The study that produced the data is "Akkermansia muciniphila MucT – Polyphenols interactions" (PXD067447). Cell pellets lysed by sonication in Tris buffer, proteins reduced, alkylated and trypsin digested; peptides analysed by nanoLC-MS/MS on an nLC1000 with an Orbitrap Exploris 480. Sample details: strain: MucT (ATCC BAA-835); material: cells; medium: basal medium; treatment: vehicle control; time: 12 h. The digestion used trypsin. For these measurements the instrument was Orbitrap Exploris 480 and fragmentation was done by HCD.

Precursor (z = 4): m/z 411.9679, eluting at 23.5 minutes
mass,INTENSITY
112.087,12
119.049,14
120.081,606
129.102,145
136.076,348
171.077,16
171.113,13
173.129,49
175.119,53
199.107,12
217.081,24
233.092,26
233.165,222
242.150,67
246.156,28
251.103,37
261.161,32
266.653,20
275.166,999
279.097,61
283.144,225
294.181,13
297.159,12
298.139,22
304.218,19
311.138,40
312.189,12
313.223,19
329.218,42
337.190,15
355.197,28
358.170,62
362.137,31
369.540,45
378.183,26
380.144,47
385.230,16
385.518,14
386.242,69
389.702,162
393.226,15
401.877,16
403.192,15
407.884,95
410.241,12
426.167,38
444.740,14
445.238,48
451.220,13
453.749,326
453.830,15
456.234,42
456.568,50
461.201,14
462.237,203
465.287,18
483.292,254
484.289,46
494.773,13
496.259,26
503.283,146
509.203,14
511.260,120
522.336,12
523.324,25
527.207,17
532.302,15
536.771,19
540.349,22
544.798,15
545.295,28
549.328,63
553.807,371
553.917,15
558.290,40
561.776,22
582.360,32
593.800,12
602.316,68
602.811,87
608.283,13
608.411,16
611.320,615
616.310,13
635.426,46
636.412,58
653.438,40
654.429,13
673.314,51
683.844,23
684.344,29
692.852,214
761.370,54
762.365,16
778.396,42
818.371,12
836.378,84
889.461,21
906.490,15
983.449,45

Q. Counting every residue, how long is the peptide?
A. The peptide is 14 residues long.

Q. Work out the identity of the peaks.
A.
| m/z | ion |
|---|---|
| 175.119 | y1 +R |
| 246.156 | y2 +A |
| 549.328 | y4 +FR |
| 275.166 | y4^2 |
| 778.396 | y7 +GGD |
| 389.702 | y7^2 |
| 906.490 | y8 +K |
| 453.749 | y8^2 |
| 503.283 | y9^2 +V |
| 553.807 | y10^2 +T |
| 369.540 | y10^3 |
| 611.320 | y11^2 +D |
| 407.884 | y11^3 |
| 692.852 | y12^2 +Y |
| 462.237 | y12^3 |
| 511.260 | y13^3 +F |
| 261.161 | b2 +LF |
| 385.230 | y3-NH3 |
| 532.302 | y4-NH3 |
| 266.653 | y4-NH3^2 |
| 761.370 | y7-NH3 |
| 889.461 | y8-NH3 |
| 444.740 | y8-H2O^2 |
| 445.238 | y8-NH3^2 |
| 494.773 | y9-NH3^2 |
| 544.798 | y10-H2O^2 |
| 545.295 | y10-NH3^2 |
| 602.316 | y11-H2O^2 |
| 602.811 | y11-NH3^2 |
| 683.844 | y12-H2O^2 |
| 684.344 | y12-NH3^2 |
| 233.165 | a2 |
| 217.081 | internal DT |
| 251.103 | internal YD-CO |
| 279.097 | internal YD |
| 283.144 | internal FY-CO |
| 311.138 | internal FY |
| 329.218 | internal TVK |
| 358.170 | internal KGGD |
| 362.137 | internal YDT-H2O |
| 380.144 | internal YDT |
| 426.167 | internal FYD |
| 112.087 | imm(R-NH3) |
| 120.081 | imm(F) |
| 136.076 | imm(Y) |

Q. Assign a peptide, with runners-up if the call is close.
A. LFYDTVKGGDFRAR (very strong)
Likely also present: QKLLGIVPPAAK [z=3] - y4 386.242, y5 483.292, b5 540.349, y6 582.360, b6 653.438